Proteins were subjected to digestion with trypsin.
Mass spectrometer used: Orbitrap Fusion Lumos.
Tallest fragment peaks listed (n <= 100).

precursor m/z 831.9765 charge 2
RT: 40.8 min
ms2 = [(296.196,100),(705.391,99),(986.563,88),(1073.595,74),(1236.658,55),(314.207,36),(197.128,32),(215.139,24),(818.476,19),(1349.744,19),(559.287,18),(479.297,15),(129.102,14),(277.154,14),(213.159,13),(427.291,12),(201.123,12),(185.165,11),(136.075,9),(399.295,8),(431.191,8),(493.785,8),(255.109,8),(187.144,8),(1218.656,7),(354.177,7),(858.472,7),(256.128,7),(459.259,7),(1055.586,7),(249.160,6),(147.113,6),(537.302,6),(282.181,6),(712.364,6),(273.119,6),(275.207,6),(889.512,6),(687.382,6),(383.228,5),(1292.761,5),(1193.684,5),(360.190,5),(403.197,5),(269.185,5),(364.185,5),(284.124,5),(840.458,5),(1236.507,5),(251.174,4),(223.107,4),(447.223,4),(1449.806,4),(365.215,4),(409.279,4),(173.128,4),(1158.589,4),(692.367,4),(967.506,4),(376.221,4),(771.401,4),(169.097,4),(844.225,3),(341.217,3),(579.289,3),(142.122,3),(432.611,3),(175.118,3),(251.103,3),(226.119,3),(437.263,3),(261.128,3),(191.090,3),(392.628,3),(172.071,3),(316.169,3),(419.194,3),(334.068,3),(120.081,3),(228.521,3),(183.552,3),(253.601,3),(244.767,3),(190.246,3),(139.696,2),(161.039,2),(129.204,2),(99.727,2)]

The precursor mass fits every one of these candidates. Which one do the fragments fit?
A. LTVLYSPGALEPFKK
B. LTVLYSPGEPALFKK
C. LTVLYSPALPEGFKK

Answer: C
For the b and y ions, the match counts are 12 for A, 12 for B and 15 for C.

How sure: near certain, 99%
Ions assigned: 120.081 (immonium F); 129.102 (y1-H2O); 136.075 (immonium Y); 147.113 (y1); 169.097 (int. PA); 173.128 (int. TV-CO); 185.165 (int. VL-CO); 187.144 (a2); 197.128 (b2-H2O); 201.123 (int. TV); 213.159 (int. VL); 215.139 (b2); 223.107 (int. YS-CO); 249.160 (int. LY-CO); 251.103 (int. YS); 256.128 (int. SPA); 275.207 (y2); 277.154 (int. LY); 282.181 (int. PAL); 284.124 (int. PEG); 296.196 (b3-H2O); 314.207 (b3); 364.185 (int. LYS); 376.221 (int. VLY); 399.295 (a4); 409.279 (b4-H2O); 419.194 (int. YSPA); 427.291 (b4); 431.191 (int. PEGF); 479.297 (y4); 493.785 (y9^2+); 537.302 (y10^2+); 559.287 (int. PEGFK); 687.382 (y6-H2O); 705.391 (y6); 818.476 (y7); 889.512 (y8); 986.563 (y9); 1055.586 (y10-H2O); 1073.595 (y10); 1218.656 (y11-H2O); 1236.658 (y11); 1349.744 (y12)